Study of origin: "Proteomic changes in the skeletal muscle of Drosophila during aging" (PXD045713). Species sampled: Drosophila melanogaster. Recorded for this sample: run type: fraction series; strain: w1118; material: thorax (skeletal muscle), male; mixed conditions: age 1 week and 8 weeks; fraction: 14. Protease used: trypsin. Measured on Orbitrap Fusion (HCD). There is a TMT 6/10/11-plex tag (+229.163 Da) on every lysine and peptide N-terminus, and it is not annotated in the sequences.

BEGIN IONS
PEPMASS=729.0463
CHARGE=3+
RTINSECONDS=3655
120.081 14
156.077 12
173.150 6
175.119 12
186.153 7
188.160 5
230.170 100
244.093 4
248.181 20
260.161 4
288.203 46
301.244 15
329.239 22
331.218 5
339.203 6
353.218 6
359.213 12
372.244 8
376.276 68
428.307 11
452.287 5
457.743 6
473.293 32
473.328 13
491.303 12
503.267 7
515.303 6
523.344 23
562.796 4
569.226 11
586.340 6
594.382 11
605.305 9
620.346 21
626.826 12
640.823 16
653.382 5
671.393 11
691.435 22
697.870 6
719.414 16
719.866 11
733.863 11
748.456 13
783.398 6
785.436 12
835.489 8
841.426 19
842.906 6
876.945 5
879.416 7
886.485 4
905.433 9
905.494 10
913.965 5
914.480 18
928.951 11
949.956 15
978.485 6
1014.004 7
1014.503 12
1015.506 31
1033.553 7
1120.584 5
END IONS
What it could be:
1. AATPTNEFSSDSGPAFK | 99%
Chemical formula: C91[13C]8H151N21[15N]2O32
Theoretical neutral mass: 2184.1105 Da
Precursor mass error: +3.0 ppm
Intensity explained: 40%
Bonds covered: 12 of 16
Protein: Dorsal interacting protein 1, isoform B (Dlip1, M9PGR0)
Neutral mass: 2184.117 Da
Order not fixed by the main ion series: A1-A2, P4-T5, S9-D11
Peak annotations:
  230.170 cleaved tag
  376.276 y1
  473.293 b3
  523.344 y2
  691.435 y4
  914.480 b7
  120.081 Imm-F
  748.456 y5
  785.436 b6
  671.393 b5
  594.382 y3
  835.489 y6
  372.244 b2
  653.382 b5-H2O
  886.485 a7
  562.796 y9^2